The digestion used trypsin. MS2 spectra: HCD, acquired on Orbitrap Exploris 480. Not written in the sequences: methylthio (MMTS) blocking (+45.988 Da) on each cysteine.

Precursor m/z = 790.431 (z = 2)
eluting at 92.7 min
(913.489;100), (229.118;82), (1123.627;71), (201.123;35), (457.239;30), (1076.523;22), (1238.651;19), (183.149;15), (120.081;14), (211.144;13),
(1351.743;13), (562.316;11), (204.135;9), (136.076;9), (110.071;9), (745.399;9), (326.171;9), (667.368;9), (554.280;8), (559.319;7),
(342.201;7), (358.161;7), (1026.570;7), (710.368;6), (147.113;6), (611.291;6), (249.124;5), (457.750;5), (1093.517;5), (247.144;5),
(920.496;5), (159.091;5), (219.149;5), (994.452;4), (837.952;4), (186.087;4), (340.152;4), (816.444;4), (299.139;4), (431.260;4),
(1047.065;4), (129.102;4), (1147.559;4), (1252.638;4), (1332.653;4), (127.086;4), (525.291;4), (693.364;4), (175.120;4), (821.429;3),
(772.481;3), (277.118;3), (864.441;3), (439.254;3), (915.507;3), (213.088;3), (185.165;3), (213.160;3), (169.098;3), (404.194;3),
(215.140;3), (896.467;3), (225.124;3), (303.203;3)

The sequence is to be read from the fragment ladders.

Neutral mass 1578.847 Da (precursor m/z 790.431, 2+).

y ladder from the C-terminus, baseline water + proton = 19.018:
y1 147.113: +128.095 = K
y2 204.135: +57.022 = G
y3 303.203: +99.068 = V
y4 431.260: +128.057 = Q
y5 559.319: +128.059 = Q
y6 745.399: +186.080 = W
y7 816.444: +71.045 = A
y8 913.489: +97.045 = P
y9 1026.570: +113.081 = L/I
y10 1123.627: +97.057 = P
y11 1238.651: +115.024 = D
y12 1351.743: +113.092 = L/I
Mass difference, last y ion to MH+: 228.11 = a gap that fits D + L/I, or E + V, or M + P (order open)

b-ion series, N-terminus onward, starting at 1.007 (a proton):
b2 229.118: +228.111 = a gap that fits D + L/I, or E + V, or M + P (order open)
b3 342.201: +113.083 = L/I
b5 554.280: +212.079 = a gap that fits D + P (order open)
b6 667.368: +113.088 = L/I

From these steps alone: <gap 228.111>LDPLPAWQQVGK. I and L are not distinguished.

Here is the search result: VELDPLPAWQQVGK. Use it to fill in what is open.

VE weighs 228.111, for the gap of 228.111.
Total: 1578.841 Da calculated, 1578.847 Da from the precursor.

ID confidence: 99%
Interpreted peaks: y(1) at 147.113; y(2) at 204.135; y(3) at 303.203; y(4) at 431.260; y(5) at 559.319; y(6) at 745.399; y(7) at 816.444; y(8) at 913.489; y(9) at 1026.570; y(10) at 1123.627; y(10) 2+ at 562.316; y(11) at 1238.651; y(12) at 1351.743; b(2) at 229.118; b(3) at 342.201; b(5) at 554.280; b(6) at 667.368; y(1)-H2O at 129.102; y(8)-NH3 at 896.467; a(2) at 201.123; internal-PA at 169.098; internal-PL-CO at 183.149; internal-PL at 211.144; internal-DP at 213.088; internal-LDP at 326.171; internal-ELD-H2O at 340.152; internal-ELD at 358.161; internal-LDPL at 439.254; internal-PAWQQ at 611.291; immonium W at 159.091